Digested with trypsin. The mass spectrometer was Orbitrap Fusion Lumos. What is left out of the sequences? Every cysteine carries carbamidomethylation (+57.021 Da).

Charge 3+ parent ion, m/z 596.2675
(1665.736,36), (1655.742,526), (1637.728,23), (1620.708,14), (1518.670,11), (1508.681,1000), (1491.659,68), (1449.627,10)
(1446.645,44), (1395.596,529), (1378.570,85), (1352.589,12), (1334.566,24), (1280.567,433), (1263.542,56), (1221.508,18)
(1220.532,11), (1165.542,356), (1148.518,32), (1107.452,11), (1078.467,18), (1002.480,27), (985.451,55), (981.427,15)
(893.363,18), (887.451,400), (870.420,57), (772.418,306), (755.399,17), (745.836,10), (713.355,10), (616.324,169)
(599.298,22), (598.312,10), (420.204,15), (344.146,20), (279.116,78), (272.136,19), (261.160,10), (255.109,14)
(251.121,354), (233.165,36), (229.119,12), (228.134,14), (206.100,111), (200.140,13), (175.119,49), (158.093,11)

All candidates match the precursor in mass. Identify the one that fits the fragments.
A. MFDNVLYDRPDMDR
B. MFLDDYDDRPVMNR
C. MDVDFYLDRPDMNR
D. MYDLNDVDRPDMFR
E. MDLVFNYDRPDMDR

Best fit: B

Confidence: 99%
Matched peaks:
1508.681  y12
1395.596  y11
1655.742  y13
1280.567  y10
887.451  y7
1165.542  y9
251.121  a2
772.418  y6
616.324  y5
1378.570  y11-NH3
279.116  b2
1491.659  y12-NH3
870.420  y7-NH3
1263.542  y10-NH3
985.451  y8-NH3
175.119  y1
233.165  int FL-CO
1148.518  y9-NH3
1002.480  y8
1637.728  y13-H2O
599.298  y5-NH3
344.146  int LDD
272.136  y2-NH3
755.399  y6-NH3
420.204  y3
229.119  int LD
158.093  y1-NH3
261.160  int FL
745.836  y12-H2O^2